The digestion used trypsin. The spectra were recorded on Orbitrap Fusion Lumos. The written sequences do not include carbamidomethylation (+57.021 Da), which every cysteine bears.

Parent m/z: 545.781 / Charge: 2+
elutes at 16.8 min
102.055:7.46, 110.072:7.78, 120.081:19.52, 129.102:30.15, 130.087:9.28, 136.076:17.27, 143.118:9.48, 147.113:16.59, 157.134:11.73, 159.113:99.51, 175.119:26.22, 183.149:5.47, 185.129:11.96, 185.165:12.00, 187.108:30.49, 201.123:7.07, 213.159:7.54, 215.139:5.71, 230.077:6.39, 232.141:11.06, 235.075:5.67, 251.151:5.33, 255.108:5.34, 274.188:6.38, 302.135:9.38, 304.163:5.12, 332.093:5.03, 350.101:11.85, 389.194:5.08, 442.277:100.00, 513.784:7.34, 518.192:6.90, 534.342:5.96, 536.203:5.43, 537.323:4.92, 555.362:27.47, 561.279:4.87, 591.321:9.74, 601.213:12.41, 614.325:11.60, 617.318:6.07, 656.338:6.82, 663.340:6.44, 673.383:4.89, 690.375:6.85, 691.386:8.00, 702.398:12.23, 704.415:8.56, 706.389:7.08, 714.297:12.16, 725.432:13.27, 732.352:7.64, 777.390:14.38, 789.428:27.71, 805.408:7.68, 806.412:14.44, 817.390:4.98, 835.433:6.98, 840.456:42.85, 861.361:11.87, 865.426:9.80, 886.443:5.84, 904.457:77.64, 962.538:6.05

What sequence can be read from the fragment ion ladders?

The precursor, m/z 545.781 with charge state 2+, has neutral mass 1089.547 Da.

y series, C-terminal residue first, counted from water plus a proton (19.018):
y1 175.119: +156.101 = R
y2 232.141: +57.022 = G
y4 442.277: +210.136 = tentatively L/I + P, order unknown
y5 555.362: +113.085 = L/I
y6 702.398: +147.036 = M(+15.99)
y7 789.428: +87.030 = S
y8 904.457: +115.029 = D
From the final y ion to the whole peptide (MH+): 186.10 = tentatively W, or S + V, order unknown

The b ions, taken from the N-terminus, build up from a proton (1.007):
b2 187.108: +186.101 = tentatively S + V, order unknown
b3 302.135: +115.027 = D
b5 536.203: +234.068 = tentatively M(+15.99) + S, order unknown

These singly charged ions give only part of the sequence: <186.101>DSM[Oxidation]L<210.136>GR. I and L are not distinguished.

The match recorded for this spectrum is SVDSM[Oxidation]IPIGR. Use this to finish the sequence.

The gap of 186.101 is SV, calculated 186.100.
The gap of 210.136 is PI, calculated 210.137.
The whole peptide comes to 1089.549 Da, against 1089.547 measured.

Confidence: very high
Ions assigned: 159.113 is a(2) | 175.119 is y(1) | 187.108 is b(2) | 232.141 is y(2) | 235.075 is int SM[Oxidation] | 302.135 is b(3) | 332.093 is int DSM[Oxidation]-H2O | 350.101 is int DSM[Oxidation] | 442.277 is y(4) | 513.784 is prec-CH4SO²⁺ | 518.192 is b(5)-H2O | 536.203 is b(5) | 555.362 is y(5) | 702.398 is y(6) | 725.432 is y(7)-CH4SO | 789.428 is y(7) | 840.456 is y(8)-CH4SO | 886.443 is y(8)-H2O | 904.457 is y(8)